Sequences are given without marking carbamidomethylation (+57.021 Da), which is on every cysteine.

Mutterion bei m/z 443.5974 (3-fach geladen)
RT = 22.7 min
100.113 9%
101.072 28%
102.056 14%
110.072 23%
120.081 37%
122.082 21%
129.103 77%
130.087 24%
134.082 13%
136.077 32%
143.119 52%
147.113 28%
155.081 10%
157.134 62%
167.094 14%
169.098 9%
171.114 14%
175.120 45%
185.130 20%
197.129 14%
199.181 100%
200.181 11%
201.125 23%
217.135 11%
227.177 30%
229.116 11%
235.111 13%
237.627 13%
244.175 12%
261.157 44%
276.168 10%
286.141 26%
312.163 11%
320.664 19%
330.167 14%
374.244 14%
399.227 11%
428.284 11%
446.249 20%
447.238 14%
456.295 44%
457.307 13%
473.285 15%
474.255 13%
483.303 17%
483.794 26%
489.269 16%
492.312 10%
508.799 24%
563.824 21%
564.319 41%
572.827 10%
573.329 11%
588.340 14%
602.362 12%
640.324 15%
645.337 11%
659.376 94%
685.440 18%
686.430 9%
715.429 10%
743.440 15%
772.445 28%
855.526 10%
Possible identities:
1. ALQASALK(+28.03)AWGGK: 85%
Elemental formula: C61H101N17O16 | Matched intensity: 29% | Cleavages seen: 6 of 12 | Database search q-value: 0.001 | Protein: Fructose-bisphosphate aldolase A (ALDOA, P04075) | Measured neutral mass: 1327.770 Da | Order not shown by the fragments: A1-L2, S5-A9
Fragment annotation:
ion	m/z
y1-H2O	129.10
a2	157.13
y3	261.16
y11-NH3^2	564.32
y1	147.11
immonium Q	101.07
y10^2	508.80
y1-NH3	130.09
y11-H2O^2	563.82
b2	185.13
y9^2	473.29
y4	447.24
y11^2 iso1	573.33
y11^2	572.83

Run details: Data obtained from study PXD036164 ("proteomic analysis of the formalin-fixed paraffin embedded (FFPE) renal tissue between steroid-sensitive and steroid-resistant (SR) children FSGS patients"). The sample material stems from Homo sapiens. Sample details: material: kidney biopsy, formalin-fixed paraffin-embedded; clinical group: focal segmental glomerulosclerosis (children). Digestion was done with trypsin. Setup: Q Exactive HF, HCD.